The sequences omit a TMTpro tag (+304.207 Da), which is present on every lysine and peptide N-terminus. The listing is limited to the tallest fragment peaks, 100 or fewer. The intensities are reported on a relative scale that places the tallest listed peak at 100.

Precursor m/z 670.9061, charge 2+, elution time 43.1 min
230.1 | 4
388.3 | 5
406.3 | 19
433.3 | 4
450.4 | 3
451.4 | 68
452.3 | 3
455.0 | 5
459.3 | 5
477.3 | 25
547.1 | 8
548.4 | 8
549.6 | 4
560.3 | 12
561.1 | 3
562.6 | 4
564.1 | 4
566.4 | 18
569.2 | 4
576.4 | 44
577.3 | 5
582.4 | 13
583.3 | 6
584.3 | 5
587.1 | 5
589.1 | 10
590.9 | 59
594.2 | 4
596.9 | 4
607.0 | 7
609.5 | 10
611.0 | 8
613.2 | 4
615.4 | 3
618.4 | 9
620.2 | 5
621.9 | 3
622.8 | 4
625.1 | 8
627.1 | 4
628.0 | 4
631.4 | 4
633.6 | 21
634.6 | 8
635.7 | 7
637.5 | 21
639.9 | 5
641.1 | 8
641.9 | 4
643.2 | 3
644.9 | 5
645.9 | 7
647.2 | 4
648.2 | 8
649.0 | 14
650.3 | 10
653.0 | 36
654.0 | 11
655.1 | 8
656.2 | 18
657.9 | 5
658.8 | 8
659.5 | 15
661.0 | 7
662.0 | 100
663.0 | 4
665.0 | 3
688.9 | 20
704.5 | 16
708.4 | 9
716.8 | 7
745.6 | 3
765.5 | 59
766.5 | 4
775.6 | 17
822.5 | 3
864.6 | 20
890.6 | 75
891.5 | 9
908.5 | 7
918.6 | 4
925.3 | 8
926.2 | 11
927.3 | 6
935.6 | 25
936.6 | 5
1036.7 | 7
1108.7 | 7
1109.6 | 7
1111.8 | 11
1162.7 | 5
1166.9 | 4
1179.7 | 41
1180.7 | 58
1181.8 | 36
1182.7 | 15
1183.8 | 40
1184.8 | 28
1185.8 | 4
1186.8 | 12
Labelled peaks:
mz,ion
406.3,b(1)
451.4,y(1)
452.3,y(1) isotope
477.3,b(2)
566.4,y(2)
576.4,b(3)
577.3,b(3) isotope
615.4,b(4)-H2O
637.5,y(3)
662.0,p-H2O++
704.5,b(5)
708.4,y(4)
765.5,y(5)
766.5,y(5) isotope
775.6,b(6)
864.6,y(6)
890.6,b(7)
891.5,b(7) isotope
918.6,y(7)-NH3
935.6,y(7)
936.6,y(7) isotope
Peptide candidates:
#1 TAVGAADK [0.99]
Modifications: only the fixed ones; Calculated monoisotopic mass: 1339.7957 Da; Neutral mass: 1339.798 Da

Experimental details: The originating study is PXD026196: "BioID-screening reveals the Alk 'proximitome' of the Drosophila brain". Species sampled: Drosophila melanogaster. Streptavidin pull-down of biotinylated proteins from larval brains, on-bead LysC/trypsin digestion, TMTpro labelling, high-pH reversed-phase fractionation; nanoLC C18 on Orbitrap Fusion Lumos, data-dependent SPS-MS3 reporter quantitation. Sample conditions: material: larval brain; extract: streptavidin pull-down of biotinylated proteins. For digestion, trypsin was used. Instrument: Orbitrap Fusion Lumos; fragmentation: CID. Expect fragment mass errors of up to 0.5 m/z.